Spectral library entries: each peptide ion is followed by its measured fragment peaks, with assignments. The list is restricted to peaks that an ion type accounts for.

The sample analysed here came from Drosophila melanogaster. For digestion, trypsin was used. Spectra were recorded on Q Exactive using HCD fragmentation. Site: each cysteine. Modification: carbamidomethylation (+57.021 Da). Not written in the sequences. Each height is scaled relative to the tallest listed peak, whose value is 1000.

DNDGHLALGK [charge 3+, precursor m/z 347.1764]
110.07; 753 immonium H
129.10; 1000 y1-H2O
130.09; 625 y1-NH3
130.10; 58 y1-H2O M+1
147.11; 637 y1
157.13; 86 int(LA-CO)
167.09; 74 int(GH-CO)
185.13; 85 int(LA)
186.12; 241 y2-H2O
187.11; 147 y2-NH3
195.09; 159 int(GH)
204.13; 910 y2
212.07; 50 b2-H2O
213.05; 67 b2-NH3
223.16; 58 int(HL-CO)
230.08; 50 b2
251.15; 87 int(HL)
308.17; 79 int(GHL)
310.11; 221 int(DGH)
317.22; 308 y3
319.70; 80 y6(2+)
388.26; 226 y4
423.20; 79 int(DGHL)
501.34; 162 y5
Match probability: 99%